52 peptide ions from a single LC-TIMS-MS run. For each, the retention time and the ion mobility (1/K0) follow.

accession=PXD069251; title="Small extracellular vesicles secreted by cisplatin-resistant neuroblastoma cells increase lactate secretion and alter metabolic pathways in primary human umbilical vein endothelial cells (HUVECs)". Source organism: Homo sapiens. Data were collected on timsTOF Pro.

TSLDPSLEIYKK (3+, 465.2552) RT 26.2 min; 1/K0 = 0.786
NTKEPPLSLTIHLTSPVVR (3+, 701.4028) RT 35.8 min; 1/K0 = 0.972
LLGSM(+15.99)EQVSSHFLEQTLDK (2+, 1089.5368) RT 36.4 min; 1/K0 = 1.279
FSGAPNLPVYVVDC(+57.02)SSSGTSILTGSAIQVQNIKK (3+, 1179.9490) RT 48.0 min; 1/K0 = 1.287
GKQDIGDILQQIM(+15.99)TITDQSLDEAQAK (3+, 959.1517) RT 57.8 min; 1/K0 = 1.002
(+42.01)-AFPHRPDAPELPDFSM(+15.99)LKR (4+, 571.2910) RT 36.2 min; 1/K0 = 0.879
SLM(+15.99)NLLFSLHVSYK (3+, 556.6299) RT 46.4 min; 1/K0 = 0.831
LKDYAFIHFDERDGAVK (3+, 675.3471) RT 27.5 min; 1/K0 = 0.929
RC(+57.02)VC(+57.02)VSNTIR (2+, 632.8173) RT 11.5 min; 1/K0 = 0.925
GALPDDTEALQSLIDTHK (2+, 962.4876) RT 41.2 min; 1/K0 = 1.215
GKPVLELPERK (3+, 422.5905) RT 15.9 min; 1/K0 = 0.751
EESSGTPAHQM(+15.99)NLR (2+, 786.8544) RT 9.4 min; 1/K0 = 1.011
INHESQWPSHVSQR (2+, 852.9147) RT 11.1 min; 1/K0 = 1.108
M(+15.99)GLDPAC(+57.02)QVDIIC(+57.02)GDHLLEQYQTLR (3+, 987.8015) RT 46.3 min; 1/K0 = 1.033
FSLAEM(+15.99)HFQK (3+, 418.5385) RT 20.9 min; 1/K0 = 0.752
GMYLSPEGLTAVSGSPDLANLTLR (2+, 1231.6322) RT 51.8 min; 1/K0 = 1.306
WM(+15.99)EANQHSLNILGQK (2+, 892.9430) RT 26.7 min; 1/K0 = 1.114
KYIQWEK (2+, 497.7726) RT 14.6 min; 1/K0 = 0.837
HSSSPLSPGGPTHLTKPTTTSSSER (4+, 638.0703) RT 13.8 min; 1/K0 = 0.905
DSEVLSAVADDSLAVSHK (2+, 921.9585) RT 34.5 min; 1/K0 = 1.219
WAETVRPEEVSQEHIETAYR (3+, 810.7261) RT 26.0 min; 1/K0 = 0.982
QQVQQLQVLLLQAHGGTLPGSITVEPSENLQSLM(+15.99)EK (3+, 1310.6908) RT 49.2 min; 1/K0 = 1.199
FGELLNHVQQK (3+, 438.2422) RT 21.3 min; 1/K0 = 0.781
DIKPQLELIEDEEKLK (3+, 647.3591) RT 35.0 min; 1/K0 = 0.938
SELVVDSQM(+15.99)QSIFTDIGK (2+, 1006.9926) RT 41.4 min; 1/K0 = 1.173
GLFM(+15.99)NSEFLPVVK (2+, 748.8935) RT 45.2 min; 1/K0 = 1.015
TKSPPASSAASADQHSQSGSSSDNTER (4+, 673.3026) RT 7.9 min; 1/K0 = 0.943
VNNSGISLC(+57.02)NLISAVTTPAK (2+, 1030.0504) RT 53.6 min; 1/K0 = 1.222
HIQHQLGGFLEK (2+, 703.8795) RT 18.4 min; 1/K0 = 1.016
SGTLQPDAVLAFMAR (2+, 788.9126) RT 49.6 min; 1/K0 = 1.037
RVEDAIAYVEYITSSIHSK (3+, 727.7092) RT 48.4 min; 1/K0 = 1.008
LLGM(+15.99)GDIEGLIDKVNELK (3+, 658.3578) RT 49.4 min; 1/K0 = 0.928
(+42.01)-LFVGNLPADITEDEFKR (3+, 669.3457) RT 51.2 min; 1/K0 = 0.924
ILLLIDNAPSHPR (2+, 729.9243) RT 31.4 min; 1/K0 = 1.058
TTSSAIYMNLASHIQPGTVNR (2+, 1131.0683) RT 35.8 min; 1/K0 = 1.337
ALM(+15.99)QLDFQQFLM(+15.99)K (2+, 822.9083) RT 45.8 min; 1/K0 = 1.069
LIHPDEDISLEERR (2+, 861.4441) RT 22.0 min; 1/K0 = 1.125
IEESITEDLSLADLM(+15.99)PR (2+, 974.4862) RT 46.3 min; 1/K0 = 1.162
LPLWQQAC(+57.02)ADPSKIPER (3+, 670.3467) RT 31.8 min; 1/K0 = 0.916
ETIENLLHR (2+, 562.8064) RT 26.7 min; 1/K0 = 0.871
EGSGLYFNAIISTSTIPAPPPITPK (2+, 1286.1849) RT 52.5 min; 1/K0 = 1.346
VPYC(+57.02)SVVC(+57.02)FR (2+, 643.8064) RT 30.9 min; 1/K0 = 0.940
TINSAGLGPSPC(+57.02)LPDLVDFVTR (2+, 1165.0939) RT 55.3 min; 1/K0 = 1.246
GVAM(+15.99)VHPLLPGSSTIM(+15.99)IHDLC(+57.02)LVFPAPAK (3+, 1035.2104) RT 48.2 min; 1/K0 = 1.247
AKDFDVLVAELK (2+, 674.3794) RT 37.0 min; 1/K0 = 0.994
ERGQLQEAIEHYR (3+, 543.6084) RT 19.4 min; 1/K0 = 0.808
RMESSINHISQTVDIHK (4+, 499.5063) RT 18.5 min; 1/K0 = 0.780
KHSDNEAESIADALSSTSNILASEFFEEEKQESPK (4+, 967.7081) RT 54.9 min; 1/K0 = 1.161
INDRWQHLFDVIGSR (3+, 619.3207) RT 39.7 min; 1/K0 = 0.848
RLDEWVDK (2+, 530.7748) RT 18.4 min; 1/K0 = 0.834
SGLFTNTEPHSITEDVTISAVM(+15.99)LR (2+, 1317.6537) RT 43.4 min; 1/K0 = 1.333
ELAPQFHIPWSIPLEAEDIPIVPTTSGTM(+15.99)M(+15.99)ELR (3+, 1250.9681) RT 58.4 min; 1/K0 = 1.161